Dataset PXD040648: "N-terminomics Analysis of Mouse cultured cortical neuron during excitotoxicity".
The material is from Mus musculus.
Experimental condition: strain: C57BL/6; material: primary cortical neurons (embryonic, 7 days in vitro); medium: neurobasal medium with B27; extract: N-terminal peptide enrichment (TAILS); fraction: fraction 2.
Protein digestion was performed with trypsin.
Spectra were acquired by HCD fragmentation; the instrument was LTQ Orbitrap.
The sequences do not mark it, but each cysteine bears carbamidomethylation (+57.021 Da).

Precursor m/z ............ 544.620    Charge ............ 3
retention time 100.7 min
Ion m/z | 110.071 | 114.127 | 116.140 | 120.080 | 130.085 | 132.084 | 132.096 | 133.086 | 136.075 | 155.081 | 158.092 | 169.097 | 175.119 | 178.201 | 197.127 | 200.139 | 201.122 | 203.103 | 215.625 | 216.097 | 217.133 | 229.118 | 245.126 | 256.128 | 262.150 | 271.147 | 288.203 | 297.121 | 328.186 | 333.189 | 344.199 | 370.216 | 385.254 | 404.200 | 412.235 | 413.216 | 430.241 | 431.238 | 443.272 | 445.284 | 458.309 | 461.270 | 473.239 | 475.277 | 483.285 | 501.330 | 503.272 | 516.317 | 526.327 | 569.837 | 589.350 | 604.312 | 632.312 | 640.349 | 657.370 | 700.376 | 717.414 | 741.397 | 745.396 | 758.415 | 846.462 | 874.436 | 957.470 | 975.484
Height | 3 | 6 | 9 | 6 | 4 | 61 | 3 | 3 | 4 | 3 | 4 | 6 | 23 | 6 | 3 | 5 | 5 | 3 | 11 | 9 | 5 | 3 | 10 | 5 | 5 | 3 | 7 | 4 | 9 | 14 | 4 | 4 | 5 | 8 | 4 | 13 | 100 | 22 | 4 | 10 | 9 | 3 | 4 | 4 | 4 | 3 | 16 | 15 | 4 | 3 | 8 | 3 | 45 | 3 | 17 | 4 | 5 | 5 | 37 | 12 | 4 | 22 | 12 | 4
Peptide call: (+28.03)-MPFVELETNLPASR
Match probability: 90%
PTMs: dimethylation on the N-terminus
Molecular formula: C73H118N18O22S
Calculated monoisotopic mass: 1630.8389 Da
Matched intensity: 72%
Bond coverage: 10 of 13
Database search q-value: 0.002
Protein's organism: Mus musculus
Neutral mass: 1630.838 Da
Order taken from the database: M1-F3, N9-L10
Assigned peaks: imm(F) at 120.080, a1+ at 132.084, a1+ 13C at 133.086, y1-NH3+ at 158.092, int PA at 169.097, y1+ at 175.119, int VE-CO at 201.122, y4++ at 215.625, int TN at 216.097, int VE at 229.118, y2-NH3+ at 245.126, int PAS at 256.128, y2+ at 262.150, y3+ at 333.189, int PFV at 344.199, b3+ at 404.200, y4-H2O+ at 412.235, y4-NH3+ at 413.216, y4+ at 430.241, int PFVE at 473.239, a4+ at 475.277, b4+ at 503.272, b5+ at 632.312, y6-NH3+ at 640.349, y6+ at 657.370, y7-NH3+ at 741.397, b6+ at 745.396, y7+ at 758.415, b7+ at 874.436, b8-H2O+ at 957.470, b8+ at 975.484